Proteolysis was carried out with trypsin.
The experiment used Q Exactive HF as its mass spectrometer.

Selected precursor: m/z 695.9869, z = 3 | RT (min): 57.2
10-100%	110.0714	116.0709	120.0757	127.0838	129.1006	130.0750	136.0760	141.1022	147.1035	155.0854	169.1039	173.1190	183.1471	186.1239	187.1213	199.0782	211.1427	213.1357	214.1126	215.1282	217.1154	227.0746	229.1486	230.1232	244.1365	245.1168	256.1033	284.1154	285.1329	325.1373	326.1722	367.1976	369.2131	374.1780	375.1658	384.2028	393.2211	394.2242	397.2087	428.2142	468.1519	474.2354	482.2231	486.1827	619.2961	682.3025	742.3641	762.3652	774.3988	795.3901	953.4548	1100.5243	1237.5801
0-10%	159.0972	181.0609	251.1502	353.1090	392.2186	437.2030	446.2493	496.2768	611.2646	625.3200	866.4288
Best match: EDGSDVFVHFSAIAEDGYK (secure, 99%)
Chemical formula: C93H132N22O33 | Calculated mass: 2084.9327 Da | Backbone bonds with an ion: 10 of 18 | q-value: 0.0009 | Protein: Cold shock protein CspA (cspC, O33592) | Order not shown by the fragments: E1-V6, F7-V8, G17-K19
Peak annotations: 367.20 [y3+], 482.22 [y4+], 611.26 [y5+], 682.30 [y6+], 795.39 [y7+], 866.43 [y8+], 953.45 [y9+], 1100.52 [y10+], 1237.58 [y11+], 619.30 [y11++], 742.36 [y13++], 129.10 [y1-H2O+], 110.07 [immonium H], 136.08 [immonium Y]